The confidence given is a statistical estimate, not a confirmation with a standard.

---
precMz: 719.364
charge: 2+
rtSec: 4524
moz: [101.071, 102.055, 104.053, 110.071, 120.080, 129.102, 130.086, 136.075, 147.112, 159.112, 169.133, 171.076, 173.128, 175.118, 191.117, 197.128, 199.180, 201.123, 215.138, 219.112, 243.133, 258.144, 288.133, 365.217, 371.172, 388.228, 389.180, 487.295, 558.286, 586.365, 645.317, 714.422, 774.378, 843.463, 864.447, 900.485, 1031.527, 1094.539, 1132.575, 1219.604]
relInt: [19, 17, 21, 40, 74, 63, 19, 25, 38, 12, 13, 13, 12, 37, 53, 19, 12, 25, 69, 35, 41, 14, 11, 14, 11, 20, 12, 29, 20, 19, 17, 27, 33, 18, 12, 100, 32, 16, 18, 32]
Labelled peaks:
175.118,y1
388.228,y3
487.295,y4
586.365,y5
714.422,y6
843.463,y7
900.485,y8
1031.527,y9
1132.575,y10
1219.604,y11
219.112,b2
288.133,b3-H2O
389.180,b4-H2O
191.117,a2
101.071,Q immonium
102.055,E immonium
104.053,M immonium
120.080,F immonium
Candidates, best first:
#1 AFSTMGEQVVNVR | 99%
Modified residues: none
Molecular formula: C61H100N18O20S
Calculated monoisotopic mass: 1436.7082 Da
Bond coverage: 10 of 12
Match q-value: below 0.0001
Protein: tRNA selenocysteine 1-associated protein 1 (TRNAU1AP, A0A671VFW3)
Measured neutral mass: 1436.713 Da
Order taken from the database: A1-F2, N11-V12

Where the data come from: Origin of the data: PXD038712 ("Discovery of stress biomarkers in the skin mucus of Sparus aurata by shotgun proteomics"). The sample comes from Sparus aurata. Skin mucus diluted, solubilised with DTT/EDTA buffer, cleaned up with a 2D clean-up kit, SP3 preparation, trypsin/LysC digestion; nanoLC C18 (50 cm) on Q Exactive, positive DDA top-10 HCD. Experimental condition: material: skin mucus; treatment: hypoxia. The digesting enzyme was trypsin. The instrument used was Q Exactive.